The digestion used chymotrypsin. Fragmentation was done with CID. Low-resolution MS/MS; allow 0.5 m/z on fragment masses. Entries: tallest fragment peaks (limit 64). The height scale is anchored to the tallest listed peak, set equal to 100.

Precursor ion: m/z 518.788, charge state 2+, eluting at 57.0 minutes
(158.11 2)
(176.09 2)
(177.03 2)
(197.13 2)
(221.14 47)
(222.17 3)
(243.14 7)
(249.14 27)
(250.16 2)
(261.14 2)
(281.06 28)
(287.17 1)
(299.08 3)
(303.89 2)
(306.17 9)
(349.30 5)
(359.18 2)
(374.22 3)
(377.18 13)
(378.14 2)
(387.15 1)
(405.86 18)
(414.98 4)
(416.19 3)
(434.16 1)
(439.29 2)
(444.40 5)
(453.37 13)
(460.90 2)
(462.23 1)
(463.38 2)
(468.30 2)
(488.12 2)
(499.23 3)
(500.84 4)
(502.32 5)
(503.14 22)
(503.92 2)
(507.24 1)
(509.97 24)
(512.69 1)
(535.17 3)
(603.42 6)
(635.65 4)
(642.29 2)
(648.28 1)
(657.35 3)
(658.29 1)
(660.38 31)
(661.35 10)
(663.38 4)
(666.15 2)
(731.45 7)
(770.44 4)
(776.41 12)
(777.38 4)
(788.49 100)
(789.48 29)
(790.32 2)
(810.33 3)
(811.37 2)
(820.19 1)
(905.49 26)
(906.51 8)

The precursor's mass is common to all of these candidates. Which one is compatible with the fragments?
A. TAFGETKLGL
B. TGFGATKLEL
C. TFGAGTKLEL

C
b and y ions that find a matching peak: 6 for A, 14 for B and 17 for C.

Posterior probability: 0.99
Matched peaks: 221.14 -> a2; 243.14 -> y2-H2O; 249.14 -> b2; 261.14 -> y2; 306.17 -> b3; 349.30 -> a4; 359.18 -> b4-H2O; 374.22 -> y3; 377.18 -> b4; 378.14 -> b4 iso1; 453.37 -> b9(2+); 468.30 -> y9(2+); 502.32 -> y4; 509.97 -> precursor-H2O(2+); 535.17 -> b6; 603.42 -> y5; 660.38 -> y6; 661.35 -> y6 iso1; 663.38 -> b7; 731.45 -> y7; 770.44 -> y8-H2O; 776.41 -> b8; 777.38 -> b8 iso1; 788.49 -> y8; 789.48 -> y8 iso1; 905.49 -> b9; 906.51 -> b9 iso1